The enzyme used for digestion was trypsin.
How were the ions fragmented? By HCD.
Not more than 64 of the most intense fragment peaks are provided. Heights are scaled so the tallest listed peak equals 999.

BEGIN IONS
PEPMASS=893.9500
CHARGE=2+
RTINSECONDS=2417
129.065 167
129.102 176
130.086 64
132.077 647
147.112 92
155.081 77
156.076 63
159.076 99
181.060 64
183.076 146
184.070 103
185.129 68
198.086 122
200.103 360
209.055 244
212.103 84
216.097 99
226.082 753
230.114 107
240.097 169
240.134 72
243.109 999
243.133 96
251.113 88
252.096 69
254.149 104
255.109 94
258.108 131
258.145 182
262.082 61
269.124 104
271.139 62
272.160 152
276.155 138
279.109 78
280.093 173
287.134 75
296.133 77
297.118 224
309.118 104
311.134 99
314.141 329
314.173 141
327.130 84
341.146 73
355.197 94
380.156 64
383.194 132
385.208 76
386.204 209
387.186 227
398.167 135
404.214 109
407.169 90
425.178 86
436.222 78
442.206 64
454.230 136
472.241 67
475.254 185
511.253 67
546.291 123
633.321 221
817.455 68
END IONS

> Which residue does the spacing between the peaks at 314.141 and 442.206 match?
Gap 128.065: glutamine (Q), residue mass 128.059.

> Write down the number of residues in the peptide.
17 residues in total.

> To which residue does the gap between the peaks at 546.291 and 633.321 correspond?
The match is serine (S): gap 87.030, residue mass 87.032.

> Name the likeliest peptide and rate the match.
#1 NQAQQSALEALSAAQEK, high

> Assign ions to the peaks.
* 147.112 = y1 +K
* 276.155 = y2 +E
* 404.214 = y3 +Q
* 475.254 = y4 +A
* 546.291 = y5 +A
* 633.321 = y6 +S
* 817.455 = y8 +AL
* 243.109 = b2 +NQ
* 314.141 = b3 +A
* 442.206 = b4 +Q
* 129.102 = y1-18
* 130.086 = y1-17
* 258.145 = y2-18
* 386.204 = y3-18
* 387.186 = y3-17
* 226.082 = b2-17
* 296.133 = b3-18
* 297.118 = b3-17
* 425.178 = b4-17
* 159.076 = SA internal
* 185.129 = AL internal
* 198.086 = QS-18 internal
* 200.103 = QA internal
* 212.103 = SAA-18 internal
* 216.097 = QS internal
* 230.114 = SAA internal
* 240.097 = QE-18 internal
* 243.133 = LE internal
* 254.149 = SAL-18 internal
* 258.108 = QE internal
* 269.124 = QSA-18 internal
* 271.139 = AAQ internal
* 272.160 = SAL internal
* 287.134 = QSA internal
* 314.173 = ALE internal
* 385.208 = ALEA internal